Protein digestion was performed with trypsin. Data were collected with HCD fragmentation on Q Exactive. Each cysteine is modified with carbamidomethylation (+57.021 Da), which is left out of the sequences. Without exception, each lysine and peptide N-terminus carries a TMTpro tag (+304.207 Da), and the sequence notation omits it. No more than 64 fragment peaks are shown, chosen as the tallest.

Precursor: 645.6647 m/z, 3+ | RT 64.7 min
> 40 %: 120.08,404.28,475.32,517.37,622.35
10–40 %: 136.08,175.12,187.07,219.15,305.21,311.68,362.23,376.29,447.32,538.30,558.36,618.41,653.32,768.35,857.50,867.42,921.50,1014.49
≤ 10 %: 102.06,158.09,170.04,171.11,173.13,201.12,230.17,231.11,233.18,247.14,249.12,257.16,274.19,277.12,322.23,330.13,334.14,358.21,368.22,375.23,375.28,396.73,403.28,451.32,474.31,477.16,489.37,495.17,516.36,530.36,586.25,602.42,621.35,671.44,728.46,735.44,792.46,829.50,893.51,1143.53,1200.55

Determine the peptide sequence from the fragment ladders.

The precursor ion at m/z 645.6647 carries charge 3+, so its neutral mass is 1933.972 Da.

y ladder, starting at 19.018 for water plus a proton, read from the C-terminus:
y1 175.12: +156.10 = R
y2 274.19: +99.07 = V
y3 375.23: +101.04 = T
y4 538.30: +163.07 = Y
y5 653.32: +115.02 = D
y6 768.35: +115.03 = D
y7 867.42: +99.07 = V
y8 1014.49: +147.07 = F
y9 1143.53: +129.04 = E
y10 1200.55: +57.02 = G
Last y ion to MH+: 734.43 = a gap, not read here

b series | from N-terminus | start H+ (1.007):
b1 362.23: +361.22 = G with the terminal +304.21
b2 475.32: +113.09 = L/I
b3 622.35: +147.03 = M(+15.99)
b4 735.44: +113.09 = L/I
b5 792.46: +57.02 = G
b6 921.50: +129.04 = E

Peptide matched to the spectrum: GLM[Oxidation]LGEFVDDYTVR, computed mass 1933.978 Da. Note that the steps do not separate L from I.

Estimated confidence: 0.99
Ion assignments:
- E immonium, 102.06
- F immonium, 120.08
- Y immonium, 136.08
- y1-NH3, 158.09
- int. LG, 171.11
- int. TV-CO, 173.13
- y1, 175.12
- int. GE, 187.07
- int. TV, 201.12
- int. FV-CO, 219.15
- int. FV, 247.14
- int. EF-CO, 249.12
- y2-NH3, 257.16
- y2, 274.19
- int. EF, 277.12
- whole tag, 305.21
- int. VDD, 330.13
- int. GEF, 334.14
- y3-NH3, 358.21
- b1, 362.23
- y3, 375.23
- a2, 447.32
- b2, 475.32
- int. DDYT, 495.17
- y4, 538.30
- b3-CH4SO, 558.36
- b3, 622.35
- y5, 653.32
- b4-CH4SO, 671.44
- b5-CH4SO, 728.46
- b4, 735.44
- y6, 768.35
- b5, 792.46
- b6-CH4SO, 857.50
- y7, 867.42
- a6, 893.51
- b6, 921.50
- y8, 1014.49
- y9, 1143.53
- y10, 1200.55